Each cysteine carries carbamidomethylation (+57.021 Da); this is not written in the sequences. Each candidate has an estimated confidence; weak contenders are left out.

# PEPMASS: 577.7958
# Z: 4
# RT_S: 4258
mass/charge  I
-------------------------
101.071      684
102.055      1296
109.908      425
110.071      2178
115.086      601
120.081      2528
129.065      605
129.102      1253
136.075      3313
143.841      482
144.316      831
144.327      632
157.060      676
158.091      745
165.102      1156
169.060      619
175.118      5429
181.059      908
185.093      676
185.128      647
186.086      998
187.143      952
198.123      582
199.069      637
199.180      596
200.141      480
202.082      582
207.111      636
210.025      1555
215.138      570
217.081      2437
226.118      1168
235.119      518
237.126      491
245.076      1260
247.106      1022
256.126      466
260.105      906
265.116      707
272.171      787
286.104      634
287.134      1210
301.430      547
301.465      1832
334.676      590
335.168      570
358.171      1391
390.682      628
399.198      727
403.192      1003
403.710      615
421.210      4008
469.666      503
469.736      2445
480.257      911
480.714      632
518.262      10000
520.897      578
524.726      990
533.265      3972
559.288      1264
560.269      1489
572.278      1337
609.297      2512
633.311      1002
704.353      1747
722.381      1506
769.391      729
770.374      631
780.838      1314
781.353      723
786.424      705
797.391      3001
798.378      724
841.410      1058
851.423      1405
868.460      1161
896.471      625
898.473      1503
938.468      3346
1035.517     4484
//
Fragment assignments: {"y(1) +R": 175.118, "y(5)": 633.311, "y(6) +A": 704.353, "y(7) +H": 841.410, "y(7)++": 421.210, "y(8) +P": 938.468, "y(8)++": 469.736, "y(9) +P": 1035.517, "y(9)++": 518.262, "b(2) +GQ": 186.086, "b(3) +T": 287.134, "b(5) +RE": 572.278, "b(6)++ +P": 335.168, "b(7) +Q": 797.391, "b(7)++": 399.198, "b(15)+++": 559.288, "b(2)-NH3": 169.060, "b(7)-NH3++": 390.682, "a(2)": 158.091, "a(7)": 769.391, "int. TL-CO": 187.143, "int. PQ-CO": 198.123, "int. TL": 215.138, "int. PQ": 226.118, "int. PH": 235.119, "int. YT-H2O": 247.106, "int. YT": 265.116, "Q immonium": 101.071, "E immonium": 102.055, "H immonium": 110.071, "Y immonium": 136.075}
Best match: GQTREPQVYTLPPHAEELSR
Reliability: 99%
Modifications: none; Precursor mass error: -2.9 ppm; Bonds covered: 11 of 19; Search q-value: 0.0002; Neutral mass: 2307.154 Da; Stretches of unproven order: G1-Q2, R4-E5, V8-L11, E16-S19

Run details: Sample source (organism): Sus scrofa domesticus. Peptides were generated by digestion with trypsin. The fragmentation method was HCD, and the measurements were made on Q Exactive HF.